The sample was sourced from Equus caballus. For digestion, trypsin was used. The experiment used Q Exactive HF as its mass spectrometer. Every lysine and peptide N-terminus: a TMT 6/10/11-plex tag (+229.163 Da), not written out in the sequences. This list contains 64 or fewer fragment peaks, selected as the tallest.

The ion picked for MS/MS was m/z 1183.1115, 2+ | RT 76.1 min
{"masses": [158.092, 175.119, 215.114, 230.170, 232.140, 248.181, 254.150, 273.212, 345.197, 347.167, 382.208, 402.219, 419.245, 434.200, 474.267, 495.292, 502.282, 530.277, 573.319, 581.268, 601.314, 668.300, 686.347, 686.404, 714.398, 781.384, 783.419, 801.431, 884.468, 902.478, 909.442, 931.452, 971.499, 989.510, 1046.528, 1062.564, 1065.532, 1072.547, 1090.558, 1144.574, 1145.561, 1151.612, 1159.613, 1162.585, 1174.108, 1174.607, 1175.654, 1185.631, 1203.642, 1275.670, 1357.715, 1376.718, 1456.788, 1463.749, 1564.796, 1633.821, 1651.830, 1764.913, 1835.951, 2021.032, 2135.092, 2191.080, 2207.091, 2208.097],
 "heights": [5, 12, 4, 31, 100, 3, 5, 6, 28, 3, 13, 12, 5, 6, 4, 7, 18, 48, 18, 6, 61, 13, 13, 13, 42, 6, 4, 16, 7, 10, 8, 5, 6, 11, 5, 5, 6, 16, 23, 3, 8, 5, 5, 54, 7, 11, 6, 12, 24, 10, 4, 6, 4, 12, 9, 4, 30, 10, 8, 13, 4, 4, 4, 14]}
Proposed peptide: DGQAISTSTLPGVQISFSDGR
Reliability: 0.99
Alternatives: none close
Modified residues: only the fixed ones
Monoisotopic mass: 2364.2124 Da
Mass error: -1.7 ppm
Explained intensity: 91%
Backbone bonds with an ion: 20 of 20
Order not shown by the fragments: none
Peak assignments: 158.092 y1-NH3+ | 175.119 y1+ | 215.114 y2-NH3+ | 230.170 whole tag | 232.140 y2+ | 254.150 internal-PGV | 345.197 b1+ | 347.167 y3+ | 382.208 internal-PGVQ | 402.219 b2+ | 434.200 y4+ | 495.292 internal-PGVQI | 502.282 a3+ | 530.277 b3+ | 573.319 a4+ | 581.268 y5+ | 601.314 b4+ | 668.300 y6+ | 686.404 a5+ | 714.398 b5+ | 781.384 y7+ | 783.419 b6-H2O+ | 801.431 b6+ | 884.468 b7-H2O+ | 902.478 b7+ | 909.442 y8+ | 971.499 b8-H2O+ | 989.510 b8+ | 1062.564 a9+ | 1065.532 y10+ | 1072.547 b9-H2O+ | 1090.558 b9+ | 1144.574 y11-H2O+ | 1145.561 y11-NH3+ | 1162.585 y11+ | 1174.108 prec-H2O++ | 1174.607 prec-NH3++ | 1175.654 a10+ | 1185.631 b10-H2O+ | 1203.642 b10+ | 1275.670 y12+ | 1357.715 b12+ | 1376.718 y13+ | 1456.788 b13+ | 1463.749 y14+ | 1564.796 y15+ | 1633.821 y16-H2O+ | 1651.830 y16+ | 1764.913 y17+ | 1835.951 y18+ | 2021.032 y20+